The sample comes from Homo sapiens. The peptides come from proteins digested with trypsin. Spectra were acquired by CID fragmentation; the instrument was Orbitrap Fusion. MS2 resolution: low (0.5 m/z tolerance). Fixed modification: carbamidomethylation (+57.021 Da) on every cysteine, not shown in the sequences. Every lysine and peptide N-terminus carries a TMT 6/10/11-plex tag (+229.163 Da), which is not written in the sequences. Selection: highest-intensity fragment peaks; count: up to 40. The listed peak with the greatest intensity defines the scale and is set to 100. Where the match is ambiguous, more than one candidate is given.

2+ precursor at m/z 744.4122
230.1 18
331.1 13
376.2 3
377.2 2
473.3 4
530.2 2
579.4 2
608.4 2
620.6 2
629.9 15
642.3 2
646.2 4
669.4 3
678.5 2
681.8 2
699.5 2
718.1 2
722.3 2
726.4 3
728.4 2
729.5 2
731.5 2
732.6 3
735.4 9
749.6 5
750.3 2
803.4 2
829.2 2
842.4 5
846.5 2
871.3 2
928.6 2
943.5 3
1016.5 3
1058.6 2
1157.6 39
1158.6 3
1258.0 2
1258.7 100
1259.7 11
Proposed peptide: LGELTVTDVTPN 99%
Modifications: only the fixed ones
Calculated monoisotopic mass: 1486.8082 Da
Protein: Tenascin-X (TNXB, P22105)
Protein positions: 1477-1488
Protein's organism: Homo sapiens
Neutral mass: 1486.810 Da
Cleavage: one end was not made by the enzyme
Order not fixed by the main ion series: L1-L4, T5-V6, P11-N12
Assigned peaks: 230.1 = y2; 331.1 = y3; 642.3 = b4; 646.2 = y6; 726.4 = b5-NH3; 735.4 = precursor-H2O^2+; 842.4 = b6; 943.5 = b7; 1058.6 = b8; 1157.6 = b9; 1158.6 = b9 iso1; 1258.7 = b10; 1259.7 = b10 iso1